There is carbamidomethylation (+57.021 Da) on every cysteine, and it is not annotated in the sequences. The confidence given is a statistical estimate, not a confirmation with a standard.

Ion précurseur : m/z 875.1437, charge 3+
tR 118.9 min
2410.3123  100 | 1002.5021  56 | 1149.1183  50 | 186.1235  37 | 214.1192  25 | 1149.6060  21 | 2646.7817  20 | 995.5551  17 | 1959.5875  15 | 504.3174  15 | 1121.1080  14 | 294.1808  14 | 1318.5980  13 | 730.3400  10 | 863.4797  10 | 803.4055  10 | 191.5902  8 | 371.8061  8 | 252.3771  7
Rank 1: NVLGSYGYSEIRLPIVEQTPLFK [low, 60%]
Annotation:
2410.3123  100 "y21" | 1002.5021  56 "unknown" | 1149.1183  50 "y20(2+)" | 186.1235  37 "a2" | 214.1192  25 "b2" | 1149.6060  21 "unknown" | 2646.7817  20 "unknown" | 995.5551  17 "y17(2+)" | 1959.5875  15 "unknown" | 504.3174  15 "y4" | 1121.1080  14 "unknown" | 294.1808  14 "y2" | 1318.5980  13 "unknown" | 730.3400  10 "unknown" | 863.4797  10 "unknown" | 803.4055  10 "unknown" | 191.5902  8 "unknown" | 371.8061  8 "unknown" | 252.3771  7 "unknown"

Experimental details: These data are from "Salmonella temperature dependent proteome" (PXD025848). Sample organism: Salmonella enterica subsp. enterica serovar Typhimurium str. 14028S. Experimental condition: strain: 14028s (NCTC 12023); genotype: wild type; material: whole cell lysate; treatment: growth temperature 20 °C; medium: LB medium. Digest: trypsin. The data come from Q Exactive.